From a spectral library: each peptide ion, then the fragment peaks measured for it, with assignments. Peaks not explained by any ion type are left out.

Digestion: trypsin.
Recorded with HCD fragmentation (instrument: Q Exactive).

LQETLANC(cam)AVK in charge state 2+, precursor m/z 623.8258
86.10;100.0(immonium L/I) 101.07;5.0(immonium Q) 129.10;12.1(y1-18)
130.09;7.8(y1-17) 147.11;13.3(y1) 187.14;4.3(internal-TL-28)
197.13;2.9(internal-TL-18) 214.15;3.4(a2) 215.14;3.1(internal-TL)
225.12;21.5(b2-17) 230.11;2.6(internal-QE-28) 240.10;3.0(internal-QE-18)
242.15;40.9(b2) 246.18;4.6(y2) 258.11;6.1(internal-QE)
275.08;4.2(internal-NC(cam)) 317.22;3.4(y3) 346.12;6.8(internal-ANC(cam))
371.19;5.1(b3) 417.15;3.0(internal-ANC(cam)A) 477.25;8.2(y4)
558.28;8.2(y10-18^2) 591.29;9.5(y5) 662.33;20.4(y6)
775.41;7.8(y7) 876.46;14.0(y8) 987.49;4.1(y9-18)
1005.50;21.1(y9) 1116.53;3.5(y10-17)
Probability correct: 99%

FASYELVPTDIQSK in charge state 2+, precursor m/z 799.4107
120.08;36.2(immonium F) 129.10;6.6(y1-18) 136.08;18.2(immonium Y)
147.11;5.0(y1) 191.12;17.2(a2) 213.16;4.6(internal-LV)
219.11;21.7(b2) 223.11;19.7(internal-SY-28) 234.14;6.7(y2)
242.15;4.6(internal-IQ) 243.13;5.9(internal-EL) 251.10;12.7(internal-SY)
288.13;12.1(b3-18) 293.11;12.8(internal-YE) 306.14;13.5(b3)
314.13;19.3(internal-PTD) 344.19;8.7(y3-18) 345.18;11.2(y3-17)
362.13;7.0(internal-SYE-18) 362.20;12.8(y3) 380.14;15.9(internal-SYE)
406.20;6.7(internal-YEL) 427.22;11.4(internal-PTDI) 475.29;12.1(y4)
493.23;7.3(internal-SYEL) 555.28;14.8(internal-PTDIQ) 590.31;6.1(y5)
642.31;4.3(internal-PTDIQS) 691.36;4.6(y6) 770.40;6.3(y7-18)
788.41;100.0(y7) 887.48;22.5(y8) 1000.57;12.1(y9)
1129.61;5.8(y10)
Probability correct: 99%

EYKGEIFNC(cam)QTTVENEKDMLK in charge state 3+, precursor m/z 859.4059
201.12;21.2(internal-TV) 260.20;42.0(y2) 262.12;35.8(internal-FN)
265.12;79.5(a2) 275.08;29.4(internal-NC(cam)) 289.10;32.8(internal-C(cam)Q)
300.15;24.7(internal-GEI) 391.24;44.1(y3) 428.25;29.7(internal-KGEI)
460.22;23.5(b4-18) 506.27;47.9(y4) 589.26;52.6(b5-18)
607.27;28.1(b5) 634.36;41.7(y5) 702.35;79.5(b6-18)
720.35;25.3(b6) 849.41;39.7(b7-18) 853.73;23.4(parent-17^3)
867.42;23.2(b7) 877.44;46.4(y7) 928.93;23.4(y15^2)
929.43;30.1(y15^2 iso1) 988.48;23.8(y8-18) 1006.49;100.0(y8)
1105.56;54.2(y9) 1206.60;61.8(y10) 1307.65;59.0(y11)
Probability correct: 99%

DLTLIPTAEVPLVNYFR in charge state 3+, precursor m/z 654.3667
136.08;7.1(immonium Y) 171.11;7.1(internal-PT-28) 175.12;7.6(y1)
181.10;9.9(internal-PT-18) 183.15;24.3(internal-IP-28) 187.14;9.1(internal-LT-28)
199.11;10.7(internal-PT) 201.12;47.2(a2) 211.14;14.3(internal-IP)
215.14;11.2(internal-LT) 229.12;22.5(b2) 252.13;8.6(internal-PTA-18)
270.15;6.9(internal-PTA) 300.16;4.8(internal-AEV) 302.13;5.3(internal-TAE)
305.16;4.3(y2-17) 310.21;6.3(internal-VPL) 312.15;37.0(b3-18)
330.17;22.3(b3) 399.19;40.5(internal-PTAE) 425.24;27.7(b4-18)
443.25;13.8(b4) 454.75;17.1(y7^2) 485.25;5.4(y3)
498.25;12.1(internal-PTAEV) 538.32;6.2(b5-18) 556.34;7.0(b5)
599.29;16.4(y4) 698.36;28.6(y5) 811.44;16.4(y6)
908.50;100.0(y7) 1007.57;7.1(y8) 1207.65;5.2(y10)
1405.75;7.2(y12)
Probability correct: 99%

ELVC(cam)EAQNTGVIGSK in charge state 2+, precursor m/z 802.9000
129.10;13.1(y1-18) 130.09;6.5(y1-17) 133.04;23.0(immonium C(cam))
147.11;14.8(y1) 215.14;96.1(a2) 225.12;20.1(b2-18)
234.14;15.0(y2) 243.13;100.0(b2) 260.11;21.2(internal-VC(cam))
262.09;14.0(internal-C(cam)E-28) 290.08;41.9(internal-C(cam)E) 291.17;72.2(y3)
324.19;16.7(b3-18) 342.20;12.7(b3) 361.12;30.1(internal-C(cam)EA)
389.15;13.4(internal-VC(cam)E) 404.25;58.6(y4) 489.18;7.3(internal-C(cam)EAQ)
503.32;7.7(y5) 560.34;27.5(y6) 632.31;7.0(y12^2)
661.39;21.9(y7) 775.43;35.3(y8) 885.48;6.0(y9-18)
886.46;18.6(y9-17) 903.49;25.5(y9) 957.50;8.0(y10-17)
974.53;55.2(y10) 1085.56;6.0(y11-18) 1103.57;31.8(y11)
1246.58;7.0(y12-17) 1263.60;39.6(y12) 1362.67;6.6(y13)
Probability correct: 99%